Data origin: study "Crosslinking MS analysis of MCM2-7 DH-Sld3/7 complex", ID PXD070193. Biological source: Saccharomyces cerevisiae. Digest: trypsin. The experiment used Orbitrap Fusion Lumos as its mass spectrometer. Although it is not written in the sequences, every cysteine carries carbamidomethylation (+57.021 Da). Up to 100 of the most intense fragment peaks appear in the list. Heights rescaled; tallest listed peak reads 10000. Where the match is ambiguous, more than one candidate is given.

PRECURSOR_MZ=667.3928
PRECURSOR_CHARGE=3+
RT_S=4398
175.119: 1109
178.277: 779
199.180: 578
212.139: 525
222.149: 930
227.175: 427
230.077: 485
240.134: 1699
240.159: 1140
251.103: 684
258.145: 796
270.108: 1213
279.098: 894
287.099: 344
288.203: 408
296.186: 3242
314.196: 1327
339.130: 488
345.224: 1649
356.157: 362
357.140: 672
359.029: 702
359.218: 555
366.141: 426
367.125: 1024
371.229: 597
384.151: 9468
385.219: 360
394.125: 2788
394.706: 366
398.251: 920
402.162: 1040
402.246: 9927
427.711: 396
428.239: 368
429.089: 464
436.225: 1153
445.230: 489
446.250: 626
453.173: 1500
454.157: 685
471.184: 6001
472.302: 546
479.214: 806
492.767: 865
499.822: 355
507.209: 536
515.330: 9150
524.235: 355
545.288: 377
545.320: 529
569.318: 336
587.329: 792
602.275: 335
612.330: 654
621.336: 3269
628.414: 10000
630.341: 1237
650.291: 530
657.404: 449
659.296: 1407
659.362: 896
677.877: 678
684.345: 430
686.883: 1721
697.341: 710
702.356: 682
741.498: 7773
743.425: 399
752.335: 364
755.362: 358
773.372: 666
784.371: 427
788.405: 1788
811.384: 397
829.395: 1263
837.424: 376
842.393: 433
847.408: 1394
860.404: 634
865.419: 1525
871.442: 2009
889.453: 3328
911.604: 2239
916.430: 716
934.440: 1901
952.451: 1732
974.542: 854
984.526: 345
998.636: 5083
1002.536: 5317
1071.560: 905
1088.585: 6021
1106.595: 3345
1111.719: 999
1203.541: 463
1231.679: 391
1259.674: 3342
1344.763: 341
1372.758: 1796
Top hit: RLQFNETLSK[Acetyl]LILGGLR
Assignment confidence: 90%
Theoretical neutral mass: 1999.1578 Da | Matched intensity: 55% | Bond coverage: 14 of 16 | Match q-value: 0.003
Fragment matches: y1 (175.119) | LI-CO internal (199.180) | LI internal (227.175) | SK[Acetyl]-H2O internal (240.134) | SK[Acetyl] internal (258.145) | y2 (288.203) | y3 (345.224) | LSK[Acetyl] internal (371.229) | y4-NH3 (385.219) | b6^2 (394.706) | b3 (398.251) | y4 (402.246) | b7-H2O^2 (436.225) | b7^2 (445.230) | b8-H2O^2 (492.767) | y9^2 (499.822) | y5 (515.330) | b9^2 (545.288) | b4 (545.320) | b10-H2O^2 (621.336) | y6 (628.414) | b10^2 (630.341) | b5 (659.362) | b11-H2O^2 (677.877) | b11^2 (686.883) | y7 (741.498) | b12^2 (743.425) | b6 (788.405) | b7-H2O (871.442) | b7 (889.453) | y8 (911.604) | a8 (974.542) | b8-H2O (984.526) | y9 (998.636) | b8 (1002.536) | b9-H2O (1071.560) | y10 (1111.719) | a10 (1231.679) | b10 (1259.674) | a11 (1344.763) | b11 (1372.758)